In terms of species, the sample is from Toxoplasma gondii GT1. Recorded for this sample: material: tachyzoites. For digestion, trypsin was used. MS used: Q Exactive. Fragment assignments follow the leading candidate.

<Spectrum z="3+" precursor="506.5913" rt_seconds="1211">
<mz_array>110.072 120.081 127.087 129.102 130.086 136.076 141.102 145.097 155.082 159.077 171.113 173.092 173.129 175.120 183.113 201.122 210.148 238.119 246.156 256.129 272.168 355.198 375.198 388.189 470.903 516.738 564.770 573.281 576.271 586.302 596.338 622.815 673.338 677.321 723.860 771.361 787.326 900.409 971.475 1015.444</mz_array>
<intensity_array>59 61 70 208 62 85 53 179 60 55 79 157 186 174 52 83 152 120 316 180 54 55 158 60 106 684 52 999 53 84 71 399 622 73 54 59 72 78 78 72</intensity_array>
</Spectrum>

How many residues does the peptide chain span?
14 residues in total.

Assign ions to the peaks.
175.120  y1 +R
246.156  y2 +A
375.198  y3 +E
388.189  y6++ +RED
516.738  y9++ +GAE
573.281  y10++ +L
622.815  y11++ +V
673.338  y12++ +T
723.860  y13++ +T
173.092  b2 +AT
1015.444  y9-NH3
564.770  y10-NH3++
155.082  b2-H2O
256.129  b3-H2O
355.198  b4-H2O
596.338  b7-H2O
145.097  a2
171.113  internal-LG
173.129  internal-TV-CO
183.113  internal-TV-H2O
201.122  internal-TV

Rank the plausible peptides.
ATTVLGAEREDEAR
Assignment confidence: 99%
Alternative assignments: none

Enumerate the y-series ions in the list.
y1, y2, y3, y6, y9, y10, y11, y12 and y13.

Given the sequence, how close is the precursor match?
Using the theoretical m/z of 506.5900, one obtains an error of +2.6 ppm.

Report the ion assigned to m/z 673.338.
The ion y12++ gives the peak at m/z 673.338; it corresponds to the last 12 residues (TVLGAEREDEAR), charge 2+.

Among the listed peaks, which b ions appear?
b2.